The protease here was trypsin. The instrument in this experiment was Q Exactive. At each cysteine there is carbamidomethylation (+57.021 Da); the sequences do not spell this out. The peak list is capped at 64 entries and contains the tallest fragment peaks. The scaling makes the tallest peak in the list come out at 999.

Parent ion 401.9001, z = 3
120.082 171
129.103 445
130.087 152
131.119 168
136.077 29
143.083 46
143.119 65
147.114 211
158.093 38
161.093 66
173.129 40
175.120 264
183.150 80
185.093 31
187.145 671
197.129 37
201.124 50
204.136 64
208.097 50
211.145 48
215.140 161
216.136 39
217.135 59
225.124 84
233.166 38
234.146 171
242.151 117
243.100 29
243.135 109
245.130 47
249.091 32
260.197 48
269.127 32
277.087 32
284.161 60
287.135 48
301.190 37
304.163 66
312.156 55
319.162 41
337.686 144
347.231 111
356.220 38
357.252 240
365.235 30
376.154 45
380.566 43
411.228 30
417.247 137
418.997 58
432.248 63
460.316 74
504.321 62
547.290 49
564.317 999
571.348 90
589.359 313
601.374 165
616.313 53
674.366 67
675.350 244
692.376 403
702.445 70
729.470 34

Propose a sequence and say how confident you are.
M(ox)EVVKPFPLK
Match confidence: secure, 99%
Could also be: none close

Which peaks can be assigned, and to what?
120.082: imm. F
129.103: y1-H2O
130.087: y1-NH3
147.114: y1
249.091: a2
260.197: y2
277.087: b2
301.190: y5++
312.156: b3-CH4SO
357.252: y3
365.235: y6++
376.154: b3
380.566: parent-CH4SO+++
411.228: b4-CH4SO
504.321: y4
601.374: y5
729.470: y6